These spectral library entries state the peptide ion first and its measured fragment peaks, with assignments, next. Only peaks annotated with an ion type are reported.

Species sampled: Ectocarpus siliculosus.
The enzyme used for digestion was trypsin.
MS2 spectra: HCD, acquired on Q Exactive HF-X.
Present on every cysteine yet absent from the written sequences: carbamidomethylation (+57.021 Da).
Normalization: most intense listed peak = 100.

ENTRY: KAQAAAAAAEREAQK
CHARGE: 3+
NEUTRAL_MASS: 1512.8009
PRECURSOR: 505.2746
mass/charge	INTENSITY	annotation
129.1025	100	y_1-H2O
130.0862	14	y_1-NH3
147.1130	31	y_1
200.1405	8	b_2
271.1418	9	int(AQA)
310.1884	7	b_3-H2O
342.1801	8	int(AQAA)
487.2516	12	y_9^2+
499.5962	14	precursor-NH3^3+
541.3113	11	b_6
558.2930	9	y_11^2+
593.8127	19	y_12^2+
612.3511	6	b_7
620.3283	11	b_13^2+
649.3357	16	y_13-NH3^2+
657.8449	15	y_13^2+
684.3550	13	b_14^2+
684.8538	15	y_14-NH3^2+
693.3608	22	y_14^2+
760.3979	7	y_6
831.4373	9	y_7
902.4711	10	y_8
973.5137	11	y_9
1186.6250	6	y_12
Probability: 99%

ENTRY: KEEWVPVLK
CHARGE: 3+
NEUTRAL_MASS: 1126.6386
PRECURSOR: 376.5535
mass/charge	INTENSITY	annotation
84.0814	67	Imm-K-NH3
86.0970	21	Imm-L/I
101.1077	6	a_1
129.1024	71	y_1-H2O
130.0865	17	y_1-NH3
147.1129	42	y_1
159.0919	33	Imm-W
228.6628	64	y_4^2+
240.1342	22	b_2-H2O
242.1868	13	y_2-H2O
258.1422	22	b_2
260.1970	80	y_2
310.2125	21	int(PVL)
359.2658	20	y_3
369.1778	7	b_3-H2O
387.1872	10	b_3
445.1698	7	int(EEW)
456.3183	100	y_4
545.2725	12	a_4
555.2560	8	b_4-H2O
573.2675	38	b_4
Probability: 99%

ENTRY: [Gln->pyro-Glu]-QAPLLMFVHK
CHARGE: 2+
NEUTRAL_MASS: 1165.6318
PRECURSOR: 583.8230
mass/charge	INTENSITY	annotation
84.0451	10	a_1
84.0815	45	Imm-K-NH3
86.0971	100	Imm-L/I
101.0712	6	Imm-Q
110.0718	18	Imm-H
120.0812	54	Imm-F
129.1026	35	y_1-H2O
130.0865	13	y_1-NH3
147.1130	18	y_1
266.1614	9	y_2-H2O
280.1294	47	b_3
365.2197	20	a_4
383.2434	7	y_3
393.2135	26	b_4
492.7888	24	y_8^2+
506.2963	18	b_5
530.3109	16	y_4
661.3497	36	y_5
774.4302	26	y_6
887.5156	11	y_7
Probability: 99%

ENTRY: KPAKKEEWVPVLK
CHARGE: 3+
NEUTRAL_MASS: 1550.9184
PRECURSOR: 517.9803
mass/charge	INTENSITY	annotation
129.1025	100	y_1-H2O
130.0865	24	y_1-NH3
147.1129	42	y_1
159.0908	7	Imm-W
260.1971	31	y_2
297.1926	14	b_3
310.2136	7	int(PVL)
456.3196	45	y_4
475.2848	8	y_12^3+
512.3060	20	precursor-NH3^3+
540.3015	9	b_9-NH3^2+
548.8117	13	b_9^2+
555.3906	8	y_5
597.3371	11	b_10^2+
646.8715	13	b_11^2+
663.8941	11	y_11^2+
703.4109	7	b_12^2+
712.4195	66	y_12^2+
999.5435	7	y_8
1096.6163	7	b_9
Probability: 99%